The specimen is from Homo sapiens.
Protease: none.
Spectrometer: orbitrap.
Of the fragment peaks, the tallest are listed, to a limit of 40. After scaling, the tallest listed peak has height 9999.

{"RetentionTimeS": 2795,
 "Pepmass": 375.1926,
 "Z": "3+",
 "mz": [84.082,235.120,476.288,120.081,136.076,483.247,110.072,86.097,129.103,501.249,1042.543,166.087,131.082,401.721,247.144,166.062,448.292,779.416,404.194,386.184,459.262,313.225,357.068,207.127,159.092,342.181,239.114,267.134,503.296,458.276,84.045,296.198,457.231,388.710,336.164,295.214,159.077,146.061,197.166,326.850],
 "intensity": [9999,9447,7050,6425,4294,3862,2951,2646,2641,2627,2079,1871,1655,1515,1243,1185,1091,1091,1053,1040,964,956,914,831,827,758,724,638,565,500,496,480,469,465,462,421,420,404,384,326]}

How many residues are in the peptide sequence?
Residues: 9.

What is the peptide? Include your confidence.
KLAYM(+15.99)PHTF
How sure: near certain

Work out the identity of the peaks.
166.087 is y1+ +F | 267.134 is y2+ +T | 404.194 is y3+ +H | 501.249 is y4+ +P | 313.225 is b3+ +KLA | 476.288 is b4+ +Y | 386.184 is y3-H2O+ | 295.214 is b3-H2O+ | 296.198 is b3-NH3+ | 458.276 is b4-H2O+ | 459.262 is b4-NH3+ | 448.292 is a4+ | 235.120 is internal PH | 239.114 is internal HT | 84.082 is immonium K-NH3 | 86.097 is immonium L/I | 110.072 is immonium H | 120.081 is immonium F | 136.076 is immonium Y

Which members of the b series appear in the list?
b3 and b4.